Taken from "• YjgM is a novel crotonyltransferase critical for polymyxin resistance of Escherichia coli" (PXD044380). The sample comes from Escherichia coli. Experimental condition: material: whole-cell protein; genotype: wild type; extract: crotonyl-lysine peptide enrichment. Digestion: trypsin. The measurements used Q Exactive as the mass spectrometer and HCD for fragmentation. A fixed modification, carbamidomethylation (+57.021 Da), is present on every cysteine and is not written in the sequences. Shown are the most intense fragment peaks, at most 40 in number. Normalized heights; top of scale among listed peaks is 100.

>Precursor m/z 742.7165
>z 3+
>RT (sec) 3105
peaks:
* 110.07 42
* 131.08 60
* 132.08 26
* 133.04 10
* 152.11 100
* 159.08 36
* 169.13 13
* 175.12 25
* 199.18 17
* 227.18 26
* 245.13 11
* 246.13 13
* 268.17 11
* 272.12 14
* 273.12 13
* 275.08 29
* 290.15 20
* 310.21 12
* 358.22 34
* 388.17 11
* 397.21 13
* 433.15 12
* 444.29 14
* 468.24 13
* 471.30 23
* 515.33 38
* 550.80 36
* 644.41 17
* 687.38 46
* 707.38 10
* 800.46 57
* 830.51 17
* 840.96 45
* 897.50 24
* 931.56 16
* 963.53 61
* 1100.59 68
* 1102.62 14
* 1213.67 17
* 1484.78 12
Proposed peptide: SANCLK[Crotonyl]AEAIHYIGDLVQR
Match confidence: 0.99
Chemical formula: C97H156N28O30S
Calculated monoisotopic mass: 2225.1263 Da
Cleavages seen: 13 of 18
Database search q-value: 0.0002
Protein match: DNA-directed RNA polymerase subunit alpha (rpoA, P0A7Z6)
Location: 266-284
Precursor neutral mass: 2225.128 Da
Stretches of unproven order: S1-A2, E8-A9, G14-D15, L16-Q18
What each peak is: 1100.59 [y9] | 963.53 [y8] | 131.08 [a2] | 800.46 [y7] | 687.38 [y6] | 840.96 [y14^2] | 110.07 [imm H] | 515.33 [y4] | 159.08 [b2] | 550.80 [y9^2] | 275.08 [internal-NC] | 175.12 [y1] | 897.50 [y15^2] | 1213.67 [y10] | 272.12 [internal-AEA] | 468.24 [internal-K[Crotonyl]AEA] | 397.21 [internal-K[Crotonyl]AE] | 273.12 [b3] | 310.21 [internal-LK[Crotonyl]] | 433.15 [b4] | 1484.78 [y13] | 268.17 [internal-K[Crotonyl]A] | 388.17 [internal-NCL] | 707.38 [y12^2] | 133.04 [imm C(cam)]